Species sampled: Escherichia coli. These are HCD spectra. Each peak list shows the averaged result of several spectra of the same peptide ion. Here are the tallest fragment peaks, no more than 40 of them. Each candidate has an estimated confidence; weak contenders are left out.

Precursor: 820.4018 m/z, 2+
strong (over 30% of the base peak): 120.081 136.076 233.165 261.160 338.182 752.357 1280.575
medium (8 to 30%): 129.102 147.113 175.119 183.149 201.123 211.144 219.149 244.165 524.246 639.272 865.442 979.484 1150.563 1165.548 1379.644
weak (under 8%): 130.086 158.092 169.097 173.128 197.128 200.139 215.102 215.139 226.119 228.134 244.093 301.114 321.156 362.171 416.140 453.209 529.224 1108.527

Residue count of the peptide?
Peptide length = 14 residues.

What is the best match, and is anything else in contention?
LFVDGENIIDADYR (near certain, 99%)

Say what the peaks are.
imm F 120.08, imm Y 136.08, y1-NH3 158.09, y1 175.12, internal NI-CO 200.14, internal VD 215.10, internal NI 228.13, a2 233.17, internal EN 244.09, b2 261.16, internal GEN 301.11, y2-NH3 321.16, y2 338.18, internal FVD 362.17, internal DGEN 416.14, y3 453.21, y4 524.25, y5 639.27, y6 752.36, y7 865.44, y8 979.48, y9 1108.53, y10 1165.55, y11 1280.58, y12 1379.64

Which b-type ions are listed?
b2.

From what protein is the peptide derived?
Formate hydrogenlyase subunit 5 (hycE, P16431), residues 199 to 212.

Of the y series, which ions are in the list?
y1, y2, y3, y4, y5, y6, y7, y8, y9, y10, y11 and y12.